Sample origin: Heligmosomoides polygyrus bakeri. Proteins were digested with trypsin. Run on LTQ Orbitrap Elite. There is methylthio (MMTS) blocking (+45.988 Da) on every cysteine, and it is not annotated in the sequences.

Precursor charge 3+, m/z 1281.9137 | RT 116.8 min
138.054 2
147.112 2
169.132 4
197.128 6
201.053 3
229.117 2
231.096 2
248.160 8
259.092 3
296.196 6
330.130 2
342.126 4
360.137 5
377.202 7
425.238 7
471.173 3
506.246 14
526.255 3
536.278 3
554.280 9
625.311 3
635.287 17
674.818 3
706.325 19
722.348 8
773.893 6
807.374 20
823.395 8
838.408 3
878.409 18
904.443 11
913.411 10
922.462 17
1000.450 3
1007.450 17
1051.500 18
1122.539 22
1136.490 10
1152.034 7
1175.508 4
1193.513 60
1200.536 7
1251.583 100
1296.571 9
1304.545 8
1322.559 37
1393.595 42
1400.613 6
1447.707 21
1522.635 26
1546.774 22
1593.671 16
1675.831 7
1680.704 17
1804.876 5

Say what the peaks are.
{"y1 +K": 147.112, "y2 +T": 248.160, "y3 +E": 377.202, "y4 +E": 506.246, "y5 +E": 635.287, "y6 +A": 706.325, "y7 +T": 807.374, "y8 +A": 878.409, "y9 +E": 1007.450, "y10 +E": 1136.490, "y11 +G": 1193.513, "y12 +E": 1322.559, "y13 +A": 1393.595, "y14 +E": 1522.635, "y15 +A": 1593.671, "y16 +S": 1680.704, "b2 +LD": 229.117, "b5 +VAH": 536.278, "b7 +DA": 722.348, "b8 +T": 823.395, "b9 +V": 922.462, "b10 +E": 1051.500, "b10^2": 526.255, "b11 +A": 1122.539, "b12 +E": 1251.583, "b13^2 +P": 674.818, "b14 +V": 1447.707, "b15 +V": 1546.774, "b15^2": 773.893, "b16 +E": 1675.831, "b16^2": 838.408, "y11-18": 1175.508, "y12-18": 1304.545, "b9-18": 904.443, "int PV-28": 169.132, "int PV": 197.128, "int ET": 231.096, "int EE": 259.092, "int PVV": 296.196, "int EAE": 330.130, "int EET-18": 342.126, "int EET": 360.137, "int EPVV": 425.238, "int PVVEE": 554.280}

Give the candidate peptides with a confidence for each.
1. LDVAHDATVEAEPVVEETEESAEAEGEEATAEEETK (high)

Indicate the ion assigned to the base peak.
mz=1251.583; ion=b12; description=the first 12 residues (LDVAHDATVEAE), charge 1+

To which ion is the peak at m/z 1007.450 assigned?
What appears at m/z 1007.450 is y9, namely the last 9 residues (EATAEEETK), charge 1+.